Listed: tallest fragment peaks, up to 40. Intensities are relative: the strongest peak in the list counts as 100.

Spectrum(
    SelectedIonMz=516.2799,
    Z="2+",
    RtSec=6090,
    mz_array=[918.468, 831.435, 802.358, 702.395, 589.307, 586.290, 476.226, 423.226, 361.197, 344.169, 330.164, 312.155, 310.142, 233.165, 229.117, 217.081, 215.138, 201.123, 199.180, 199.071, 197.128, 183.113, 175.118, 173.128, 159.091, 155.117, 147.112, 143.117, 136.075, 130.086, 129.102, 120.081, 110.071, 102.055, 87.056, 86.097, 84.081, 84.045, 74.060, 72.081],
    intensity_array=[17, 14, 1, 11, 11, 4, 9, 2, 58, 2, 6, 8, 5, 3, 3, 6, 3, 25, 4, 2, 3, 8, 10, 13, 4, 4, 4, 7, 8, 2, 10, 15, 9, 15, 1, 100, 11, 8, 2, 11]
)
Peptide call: LSELLDWR
Reliability: 99%
Modifications: none
Molecular formula: C47H74N12O14
Precursor error: +0.5 ppm
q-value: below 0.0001
Protein: Glycogen [starch] synthase (MEDL_19582, A0A8S3RBC4)
Residues: 563-570
Species: Mytilus edulis
Observed mass: 1030.545 Da
Labelled peaks:
mz,ion
86.10,imm(L/I)
361.20,y2
201.12,b2
918.47,y7
102.06,imm(E)
831.44,y6
173.13,a2
589.31,y4
702.40,y5
175.12,y1
476.23,y3
183.11,b2-H2O
84.05,imm(E-H2O)
312.16,b3-H2O
330.16,b3
217.08,int. SE
159.09,imm(W)
229.12,int. LD
199.07,int. SE-H2O
344.17,y2-NH3

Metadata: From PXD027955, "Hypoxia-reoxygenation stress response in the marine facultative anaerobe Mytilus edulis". organism=Mytilus edulis. Proteolytic enzyme: trypsin. Instrument = Q Exactive.